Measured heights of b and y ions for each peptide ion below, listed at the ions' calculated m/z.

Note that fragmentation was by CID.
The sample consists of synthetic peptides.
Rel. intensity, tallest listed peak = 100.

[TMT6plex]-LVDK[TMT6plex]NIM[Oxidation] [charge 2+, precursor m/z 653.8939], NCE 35
343.254 10 b1
442.323 10 b2
457.807 7 b4^2
482.770 1 y6^2
514.829 23 b5^2
557.350 100 b3
571.371 78 b6^2
750.438 31 y4
865.465 7 y5
914.608 2 b4
964.534 10 y6
1028.651 1 b5
1141.734 1 b6

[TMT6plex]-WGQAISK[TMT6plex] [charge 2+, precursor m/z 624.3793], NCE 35
376.276 19 y1
388.247 16 y5^2
416.250 34 b1
416.758 1 y6^2
463.308 62 y2
473.271 19 b2
576.392 36 y3
601.330 48 b3
647.429 43 y4
672.367 44 b4
775.488 18 y5
785.451 43 b5
832.509 100 y6
872.483 16 b6

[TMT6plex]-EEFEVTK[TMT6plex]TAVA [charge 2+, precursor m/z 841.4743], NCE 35
359.213 5 b1
459.795 3 y7^2
488.255 9 b2
635.324 6 b3
661.374 24 b7^2
662.372 4 y10^2
711.898 41 b8^2
718.466 7 y5
747.416 100 b9^2
764.366 18 b4
796.950 94 b10^2
819.514 30 y6
863.435 6 b5
918.582 8 y7
964.482 5 b6
1047.625 5 y8
1194.693 7 y9
1321.740 1 b7
1323.736 3 y10

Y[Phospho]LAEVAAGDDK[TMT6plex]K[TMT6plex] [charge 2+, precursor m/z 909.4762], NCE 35
357.121 6 b2
376.276 23 y1
428.158 15 b3
546.327 19 y6^2
557.201 6 b4
581.845 42 y7^2
631.379 55 y8^2
656.269 14 b5
695.901 12 y9^2
721.842 7 b11^2
727.306 11 b6
731.419 25 y10^2
733.534 100 y2
787.961 7 y11^2
798.343 15 b7
848.561 59 y3
855.365 19 b8
963.588 6 y4
970.392 10 b9
1020.609 30 y5
1085.419 16 b10
1091.646 22 y6
1162.683 25 y7
1261.752 6 y8
1390.794 1 y9
1442.677 10 b11
1461.831 2 y10

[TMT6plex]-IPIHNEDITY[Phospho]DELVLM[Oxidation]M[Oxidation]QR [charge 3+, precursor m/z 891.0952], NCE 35
303.178 2 y2
343.254 9 b1
345.729 2 b4^2
402.750 6 b5^2
440.307 2 b2
450.213 7 y3
467.271 8 b6^2
524.785 38 b7^2
526.267 2 y8^2
553.391 11 b3
581.327 17 b8^2
583.781 1 y9^2
597.248 21 y4
631.851 4 b9^2
690.450 11 b4
705.296 3 y10^2
710.332 50 y5
753.366 13 b10^2
755.820 3 y11^2
804.493 6 b5
809.401 33 y6
810.879 34 b11^2
812.362 6 y12^2
869.875 100 y13^2
875.400 38 b12^2
922.485 16 y7
931.942 94 b13^2
933.536 7 b6
934.396 3 y14^2
981.477 65 b14^2
991.418 2 y15^2
1038.019 8 b15^2
1048.562 8 b7
1051.527 9 y8
1059.947 2 y16^2
1111.536 11 b16^2
1161.646 8 b8
1165.016 5 y18^2
1166.554 12 y9
1185.054 2 b17^2
1249.083 7 b18^2
1262.694 4 b9
1409.584 7 y10
1505.724 1 b10
1510.632 8 y11
1620.751 1 b11
1623.716 4 y12
1738.743 1 y13

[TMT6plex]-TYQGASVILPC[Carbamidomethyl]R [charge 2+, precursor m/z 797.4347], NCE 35
331.218 17 b1
432.202 59 y3
458.258 5 y8^2
494.281 29 b2
545.286 40 y4
622.340 33 b3
658.370 30 y5
679.361 21 b4
750.398 29 b5
757.439 22 y6
837.430 27 b6
844.471 32 y7
915.508 16 y8
936.499 51 b7
972.530 70 y9
1049.583 90 b8
1100.588 36 y10
1162.667 100 b9
1263.651 41 y11
1419.750 13 b11

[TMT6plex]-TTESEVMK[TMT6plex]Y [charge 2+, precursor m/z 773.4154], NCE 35
331.218 13 b1
432.266 8 b2
493.265 2 y6^2
539.339 26 y2
557.786 1 y7^2
561.308 37 b3
648.340 14 b4
670.380 42 y3
682.878 100 b8^2
769.448 3 y4
777.383 17 b5
876.451 33 b6
898.491 11 y5
985.523 42 y6
1007.492 22 b7
1114.565 15 y7
1215.613 31 y8

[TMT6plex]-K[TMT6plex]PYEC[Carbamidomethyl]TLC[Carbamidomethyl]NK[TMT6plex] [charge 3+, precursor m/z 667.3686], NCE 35
245.663 2 y2^2
294.218 12 b1^2
325.678 4 y3^2
342.744 2 b2^2
376.276 26 y1
382.220 2 y4^2
424.276 9 b3^2
432.744 5 y5^2
488.797 50 b4^2
490.319 42 y2
568.812 47 b5^2
577.281 5 y7^2
587.428 45 b1
619.336 83 b6^2
650.349 100 y3
658.812 28 y8^2
675.878 20 b7^2
684.481 5 b2
707.339 18 y9^2
755.894 38 b8^2
763.433 36 y4
812.915 18 b9^2
847.544 5 b3
864.481 24 y5
976.587 8 b4
1024.512 24 y6
1136.617 2 b5
1153.554 5 y7
1237.665 5 b6
1316.618 1 y8
1350.749 1 b7
1413.670 17 y9
1624.823 1 b9

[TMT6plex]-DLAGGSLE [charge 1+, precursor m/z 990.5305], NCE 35
345.197 38 b1
458.281 35 b2
529.318 48 b3
586.340 28 b4
643.361 34 b5
646.341 3 y7
730.393 100 b6
843.477 90 b7

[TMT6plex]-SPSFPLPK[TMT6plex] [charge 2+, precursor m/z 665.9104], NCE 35
317.202 34 b1
376.276 6 y1
415.771 2 y5^2
473.328 100 y2
501.287 10 b3
507.813 4 y7^2
586.413 5 y3
648.355 38 b4
683.465 56 y4
745.408 5 b5
830.534 22 y5
858.492 43 b6
917.566 4 y6
1014.619 60 y7